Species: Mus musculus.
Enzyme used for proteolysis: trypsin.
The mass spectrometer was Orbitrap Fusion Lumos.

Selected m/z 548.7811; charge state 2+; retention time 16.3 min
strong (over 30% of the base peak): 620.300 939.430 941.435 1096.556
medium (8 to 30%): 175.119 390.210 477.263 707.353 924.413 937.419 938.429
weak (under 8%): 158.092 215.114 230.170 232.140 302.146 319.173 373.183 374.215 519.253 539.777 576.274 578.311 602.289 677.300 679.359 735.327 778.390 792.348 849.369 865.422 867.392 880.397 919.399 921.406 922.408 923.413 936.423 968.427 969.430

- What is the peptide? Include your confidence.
  [TMTpro]-GDTEASGR
Match probability: 99%
Next best: none

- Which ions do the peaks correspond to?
  y(1)-NH3: 158.092
y(1): 175.119
y(2)-NH3: 215.114
y(2): 232.140
y(3)-NH3: 302.146
y(3): 319.173
y(4)-NH3: 373.183
y(4): 390.210
b(2): 477.263
y(5): 519.253
parent-H2O 2+: 539.777
b(3): 578.311
y(6)-H2O: 602.289
y(6): 620.300
a(4): 679.359
b(4): 707.353
y(7): 735.327
b(5): 778.390
b(6): 865.422
parent: 1096.556

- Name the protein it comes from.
  Inverted formin-2 (Inf2, Q0GNC1), residues 1027 to 1034.